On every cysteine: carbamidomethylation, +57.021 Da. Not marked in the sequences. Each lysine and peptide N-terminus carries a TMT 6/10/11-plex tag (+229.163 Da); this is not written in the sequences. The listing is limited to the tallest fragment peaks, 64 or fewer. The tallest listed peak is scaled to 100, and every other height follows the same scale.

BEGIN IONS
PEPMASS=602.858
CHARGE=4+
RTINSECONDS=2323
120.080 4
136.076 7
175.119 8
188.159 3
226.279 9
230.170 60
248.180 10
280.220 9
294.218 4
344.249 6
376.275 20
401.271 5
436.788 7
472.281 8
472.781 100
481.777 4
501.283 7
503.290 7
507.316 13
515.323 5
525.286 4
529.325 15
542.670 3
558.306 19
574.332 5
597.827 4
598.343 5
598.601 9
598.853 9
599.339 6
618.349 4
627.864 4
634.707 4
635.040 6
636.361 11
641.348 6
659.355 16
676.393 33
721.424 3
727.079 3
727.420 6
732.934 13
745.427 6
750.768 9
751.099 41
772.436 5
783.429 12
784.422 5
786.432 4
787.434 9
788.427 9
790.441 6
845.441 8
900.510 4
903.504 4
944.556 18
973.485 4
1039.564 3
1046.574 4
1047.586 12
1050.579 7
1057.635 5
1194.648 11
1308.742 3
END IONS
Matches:
* KQNDIPNKFEMK (99%)
PTMs: only the fixed ones
Formula: C97[13C]16H186N22[15N]4O28S
Theoretical neutral mass: 2407.4069 Da
Explained intensity: 52%
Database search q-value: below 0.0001
Protein match: E3 ubiquitin-protein ligase NEDD4 (NEDD4, P46934)
Location: 954-965
Stretches of unproven order: Q2-N3, N7-K8
What each peak is: imm(F) at 120.08; tag ion at 230.17; b1 2+ at 294.22; y1 at 376.28; b4 2+ at 472.78; y2 at 507.32; b5 2+ at 529.33; b8 3+ at 542.67; precursor-NH3 4+ at 598.60; precursor-NH3 4+ isotope at 598.85; y3-H2O at 618.35; y6 2+ at 627.86; b10 3+ at 634.71; b10 3+ isotope at 635.04; y3 at 636.36; y7 2+ at 676.39; y8 2+ at 732.93; y4 at 783.43; y9 2+ at 790.44; b4 at 944.56; b5 at 1057.64

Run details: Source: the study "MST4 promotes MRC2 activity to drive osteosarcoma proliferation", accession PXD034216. Sample: Homo sapiens. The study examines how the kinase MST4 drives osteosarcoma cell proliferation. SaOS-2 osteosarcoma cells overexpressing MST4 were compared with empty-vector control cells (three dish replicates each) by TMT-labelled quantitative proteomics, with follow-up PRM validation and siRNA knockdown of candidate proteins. Sample details: strain: SaOS-2; material: osteosarcoma cells; tmt mix: MST4 overexpression and empty vector control, three replicates each. The digestion used trypsin. Spectra from Orbitrap Fusion, fragmentation method HCD.